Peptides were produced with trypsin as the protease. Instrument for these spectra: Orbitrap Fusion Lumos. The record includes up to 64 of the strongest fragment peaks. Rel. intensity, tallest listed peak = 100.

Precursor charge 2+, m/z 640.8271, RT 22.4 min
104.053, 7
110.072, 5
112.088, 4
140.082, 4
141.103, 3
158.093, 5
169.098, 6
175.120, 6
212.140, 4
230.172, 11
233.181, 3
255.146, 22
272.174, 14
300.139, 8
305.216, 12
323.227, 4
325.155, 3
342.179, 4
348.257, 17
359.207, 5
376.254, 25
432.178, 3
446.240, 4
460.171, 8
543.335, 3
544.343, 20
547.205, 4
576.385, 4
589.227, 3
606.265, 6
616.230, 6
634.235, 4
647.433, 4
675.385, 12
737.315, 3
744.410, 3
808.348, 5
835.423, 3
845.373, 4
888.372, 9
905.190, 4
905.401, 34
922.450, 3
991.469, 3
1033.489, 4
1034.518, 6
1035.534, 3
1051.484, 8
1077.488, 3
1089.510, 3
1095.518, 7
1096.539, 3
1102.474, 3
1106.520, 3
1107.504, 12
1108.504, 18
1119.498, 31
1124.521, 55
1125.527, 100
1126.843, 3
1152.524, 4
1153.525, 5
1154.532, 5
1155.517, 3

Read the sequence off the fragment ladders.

The precursor appears at m/z 640.8271 with charge 2+; its neutral mass is 1279.640 Da.

y ladder, starting at 19.018 for water plus a proton, read from the C-terminus:
y1 175.120: +156.102 = R
y2 272.174: +97.054 = P
y3 359.207: +87.033 = S
y4 446.240: +87.033 = S
y5 606.265: +160.025 = C(+57.02)
y6 737.315: +131.050 = M
y7 808.348: +71.033 = A
y8 905.401: +97.053 = P
How far from the last y ion to MH+? 375.25 = A with the terminal +304.21

b ions: N-terminus first, starting mass one proton (1.007):
b1 376.254: +375.247 = A with the terminal +304.21
b3 544.343: +168.089 = possibly A + P
b4 675.385: +131.042 = M
b5 835.423: +160.038 = C(+57.02)
b6 922.450: +87.027 = S
Remainder from the last b ion to MH+ minus water: 340.19 = unidentified residues

The assignment is [TMTpro]-APAMC[Carbamidomethyl]SSPR, and calculation gives its mass as 1279.634 Da.

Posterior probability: 99%
Peaks accounted for: 104.053 immonium M, 112.088 immonium R-NH3, 158.093 y1-NH3, 175.120 y1, 255.146 y2-NH3, 272.174 y2, 300.139 PAM internal, 305.216 cleaved tag, 342.179 y3-NH3, 348.257 a1, 359.207 y3, 376.254 b1, 446.240 y4, 460.171 PAMC[Carbamidomethyl] internal, 544.343 b3, 547.205 PAMC[Carbamidomethyl]S internal, 606.265 y5, 634.235 PAMC[Carbamidomethyl]SS internal, 675.385 b4, 737.315 y6, 808.348 y7, 835.423 b5, 888.372 y8-NH3, 905.401 y8, 922.450 b6, 991.469 b7-H2O